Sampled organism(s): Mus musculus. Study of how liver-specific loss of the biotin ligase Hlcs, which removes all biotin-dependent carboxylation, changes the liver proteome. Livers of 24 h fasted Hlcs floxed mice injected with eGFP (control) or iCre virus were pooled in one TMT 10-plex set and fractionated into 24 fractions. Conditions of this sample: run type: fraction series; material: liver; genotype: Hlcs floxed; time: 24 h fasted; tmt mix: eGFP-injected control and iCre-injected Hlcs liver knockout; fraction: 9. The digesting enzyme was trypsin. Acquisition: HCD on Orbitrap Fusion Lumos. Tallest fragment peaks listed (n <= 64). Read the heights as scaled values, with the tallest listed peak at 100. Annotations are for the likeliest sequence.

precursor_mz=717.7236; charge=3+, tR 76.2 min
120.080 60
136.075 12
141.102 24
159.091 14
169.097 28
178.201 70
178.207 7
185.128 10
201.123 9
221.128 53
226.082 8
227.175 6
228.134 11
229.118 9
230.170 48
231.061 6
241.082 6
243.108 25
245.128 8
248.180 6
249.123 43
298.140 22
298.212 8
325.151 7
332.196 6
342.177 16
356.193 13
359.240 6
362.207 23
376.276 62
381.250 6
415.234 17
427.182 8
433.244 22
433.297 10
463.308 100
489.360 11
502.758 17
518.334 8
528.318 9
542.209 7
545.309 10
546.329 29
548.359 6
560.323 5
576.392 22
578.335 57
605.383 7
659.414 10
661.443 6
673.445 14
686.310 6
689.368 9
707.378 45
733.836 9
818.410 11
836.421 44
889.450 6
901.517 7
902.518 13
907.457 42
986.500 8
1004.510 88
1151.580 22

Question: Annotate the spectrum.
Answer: 376.276 y1 +K(tmt), 463.308 y2 +S, 578.335 y3 +D, 707.378 y4 +E, 836.421 y5 +E, 907.457 y6 +A, 1004.510 y7 +P, 502.758 y7++, 1151.580 y8 +F, 249.123 b2 +TF, 362.207 b3 +L, 433.244 b4 +A, 546.329 b5 +L, 659.414 b6 +I, 901.517 b8 +NQ, 560.323 y3-H2O, 689.368 y4-H2O, 818.410 y5-H2O, 889.450 y6-H2O, 986.500 y7-H2O, 415.234 b4-H2O, 528.318 b5-H2O, 221.128 a2, 518.334 a5, 141.102 PA-CO internal, 169.097 PA internal, 185.128 LA internal, 227.175 LI internal, 228.134 IN internal, 243.108 NQ internal, 245.128 FP internal, 298.140 PAE internal, 298.212 LAL internal, 332.196 FLA internal, 342.177 NQV internal, 356.193 INQ internal, 427.182 PAEE internal, 542.209 PAEED internal, 120.080 F immonium, 230.170 tag ion

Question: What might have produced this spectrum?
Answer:
1) TFLALINQVFPAEEDSK(tmt) [0.99]